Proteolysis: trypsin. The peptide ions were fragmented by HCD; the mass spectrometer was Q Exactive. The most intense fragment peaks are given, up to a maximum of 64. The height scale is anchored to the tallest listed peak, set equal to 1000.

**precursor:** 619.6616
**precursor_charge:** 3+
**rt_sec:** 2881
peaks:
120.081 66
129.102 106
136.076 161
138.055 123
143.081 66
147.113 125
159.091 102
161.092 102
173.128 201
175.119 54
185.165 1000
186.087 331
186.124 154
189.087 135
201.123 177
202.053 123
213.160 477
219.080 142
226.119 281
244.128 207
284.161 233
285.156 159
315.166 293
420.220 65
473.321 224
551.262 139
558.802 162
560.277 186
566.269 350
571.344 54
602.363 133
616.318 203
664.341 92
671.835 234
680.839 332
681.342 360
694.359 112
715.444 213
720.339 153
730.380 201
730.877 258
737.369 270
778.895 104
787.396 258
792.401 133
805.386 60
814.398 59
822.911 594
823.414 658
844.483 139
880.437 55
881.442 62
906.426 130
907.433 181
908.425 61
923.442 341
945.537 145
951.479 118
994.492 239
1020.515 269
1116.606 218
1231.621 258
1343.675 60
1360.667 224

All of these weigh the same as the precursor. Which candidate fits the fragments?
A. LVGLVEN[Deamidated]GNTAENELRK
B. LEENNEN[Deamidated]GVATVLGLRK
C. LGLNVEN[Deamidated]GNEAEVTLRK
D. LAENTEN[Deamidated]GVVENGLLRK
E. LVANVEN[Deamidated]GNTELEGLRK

Choice E, LVANVEN[Deamidated]GNTELEGLRK. Matched ions (b and y): 3 for A, 2 for B, 10 for C, 1 for D and 16 for E.

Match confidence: firm, 99%
Assignments:
185.165 → a2
823.414 → y15^2 13C
822.911 → y15^2
213.160 → b2
681.342 → y12^2 13C
680.839 → y12^2
186.087 → internal-AN
730.877 → y13^2 13C
787.396 → y14^2
1231.621 → y11
671.835 → y12-H2O^2
473.321 → y4
1360.667 → y12
1116.606 → y10
715.444 → y6
616.318 → y11^2
730.380 → y13^2
558.802 → y10^2
285.156 → internal-VAN
945.537 → y8
844.483 → y7
602.363 → y5
147.113 → y1
129.102 → y1-H2O
814.398 → y15-NH3^2